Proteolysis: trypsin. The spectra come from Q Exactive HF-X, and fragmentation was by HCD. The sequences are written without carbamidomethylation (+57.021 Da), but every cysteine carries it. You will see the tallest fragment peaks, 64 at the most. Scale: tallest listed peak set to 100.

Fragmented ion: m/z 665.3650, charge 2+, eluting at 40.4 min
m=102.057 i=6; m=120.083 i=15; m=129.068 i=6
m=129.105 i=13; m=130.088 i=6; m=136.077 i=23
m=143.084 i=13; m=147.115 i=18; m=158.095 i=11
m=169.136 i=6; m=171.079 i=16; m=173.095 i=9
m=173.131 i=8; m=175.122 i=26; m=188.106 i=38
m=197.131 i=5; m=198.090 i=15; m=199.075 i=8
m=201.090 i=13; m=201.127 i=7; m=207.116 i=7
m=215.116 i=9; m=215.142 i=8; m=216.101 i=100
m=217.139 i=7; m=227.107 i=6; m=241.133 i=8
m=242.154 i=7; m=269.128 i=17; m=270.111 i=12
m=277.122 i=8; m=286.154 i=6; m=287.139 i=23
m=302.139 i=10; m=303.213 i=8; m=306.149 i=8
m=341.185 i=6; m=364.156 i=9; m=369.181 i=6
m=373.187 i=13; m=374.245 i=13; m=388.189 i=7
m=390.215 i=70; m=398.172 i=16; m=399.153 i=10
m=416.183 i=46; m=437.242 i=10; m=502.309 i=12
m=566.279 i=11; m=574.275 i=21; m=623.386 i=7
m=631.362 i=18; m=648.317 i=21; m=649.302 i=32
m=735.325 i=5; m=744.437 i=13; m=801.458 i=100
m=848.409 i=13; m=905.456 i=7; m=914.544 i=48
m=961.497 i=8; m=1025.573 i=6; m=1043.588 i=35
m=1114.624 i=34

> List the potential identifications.
NTAEIGLEQAGVK [0.99]

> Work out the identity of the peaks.
| m/z | ion |
|---|---|
| 102.057 | imm. E |
| 129.068 | internal AG |
| 129.105 | y1-H2O |
| 130.088 | y1-NH3 |
| 147.115 | y1 |
| 173.095 | internal TA |
| 188.106 | a2 |
| 198.090 | b2-H2O |
| 199.075 | b2-NH3 |
| 201.090 | internal AE |
| 216.101 | b2 |
| 269.128 | b3-H2O |
| 270.111 | b3-NH3 |
| 287.139 | b3 |
| 302.139 | internal TAE |
| 374.245 | y4 |
| 388.189 | a4 |
| 398.172 | b4-H2O |
| 399.153 | b4-NH3 |
| 416.183 | b4 |
| 502.309 | y5 |
| 744.437 | y7 |
| 801.458 | y8 |
| 914.544 | y9 |
| 1025.573 | y10-H2O |
| 1043.588 | y10 |
| 1114.624 | y11 |